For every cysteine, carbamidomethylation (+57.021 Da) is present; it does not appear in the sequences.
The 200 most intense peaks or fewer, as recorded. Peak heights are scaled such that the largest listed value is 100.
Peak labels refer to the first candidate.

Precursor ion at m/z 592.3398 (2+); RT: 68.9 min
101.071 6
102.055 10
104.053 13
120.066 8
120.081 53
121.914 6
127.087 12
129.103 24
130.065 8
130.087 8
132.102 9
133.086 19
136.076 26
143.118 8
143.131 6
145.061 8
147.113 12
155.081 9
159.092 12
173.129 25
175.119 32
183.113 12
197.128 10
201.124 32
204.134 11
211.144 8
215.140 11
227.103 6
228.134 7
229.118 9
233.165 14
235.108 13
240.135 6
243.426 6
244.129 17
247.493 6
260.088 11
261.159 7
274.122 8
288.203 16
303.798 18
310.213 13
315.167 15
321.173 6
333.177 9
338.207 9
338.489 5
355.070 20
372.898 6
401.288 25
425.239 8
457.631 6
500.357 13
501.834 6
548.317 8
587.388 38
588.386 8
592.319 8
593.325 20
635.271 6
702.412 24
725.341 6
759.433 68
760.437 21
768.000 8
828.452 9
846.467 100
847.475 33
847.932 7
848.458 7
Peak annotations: 175.119 -> y1, 288.203 -> y2, 401.288 -> y3, 500.357 -> y4, 587.388 -> y5, 702.412 -> y6, 759.433 -> y7, 846.467 -> y8, 338.207 -> b3, 425.239 -> b4, 828.452 -> y8-H2O, 197.128 -> a2, 310.213 -> a3, 260.088 -> int SGD, 101.071 -> imm(Q), 588.386 -> y5 13C, 760.437 -> y7 13C, 847.475 -> y8 13C
Proposed peptide: [-17.0265]-QILSGDSVIIR (very high)
Formula: C52H90N14O17
Precursor mass error: +3.6 ppm
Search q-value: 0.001
Protein match: Staphylococcal nuclease domain-containing protein 1 (LOC116289914, A0A6P8HJE2)
Location: 15-25
Measured neutral mass: 1182.665 Da
Residues whose order the peaks leave open: Q1-L3

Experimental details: The biological source of the sample is Actinia fragacea. Conditions of this sample: extract: SDT buffer protein extract, trypsin digest. The peptides come from proteins digested with trypsin. Mass spectrometer Q Exactive HF, fragmentation HCD.